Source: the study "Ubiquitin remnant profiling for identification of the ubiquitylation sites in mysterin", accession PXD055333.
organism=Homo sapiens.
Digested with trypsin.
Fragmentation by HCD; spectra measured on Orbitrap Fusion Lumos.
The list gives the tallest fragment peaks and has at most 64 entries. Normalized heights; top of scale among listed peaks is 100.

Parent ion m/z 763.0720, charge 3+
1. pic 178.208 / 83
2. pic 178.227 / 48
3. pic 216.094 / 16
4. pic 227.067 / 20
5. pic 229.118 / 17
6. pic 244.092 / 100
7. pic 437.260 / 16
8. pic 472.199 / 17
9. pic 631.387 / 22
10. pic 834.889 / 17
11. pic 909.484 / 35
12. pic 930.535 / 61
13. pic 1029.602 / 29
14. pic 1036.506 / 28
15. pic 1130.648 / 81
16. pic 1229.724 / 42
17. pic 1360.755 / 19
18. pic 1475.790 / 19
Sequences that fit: {"DQVELVENMVTVGK(+114.04)TILER": "99%"}
Modified residues: a diglycine remnant of ubiquitin on K14
Calculated monoisotopic mass: 2286.1889 Da
Error: +2.3 ppm
Bonds covered: 8 of 18
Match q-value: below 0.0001
Protein's organism: Homo sapiens
Precursor neutral mass: 2286.194 Da
Order not shown by the fragments: D1-Q2, V3-E4, L5-N8, K14-R19
Annotation:
216.094,a(2)
227.067,b(2)-NH3
229.118,int(VE)
244.092,b(2)
437.260,y(6)++
472.199,b(4)
930.535,y(7)
1029.602,y(8)
1130.648,y(9)
1229.724,y(10)
1360.755,y(11)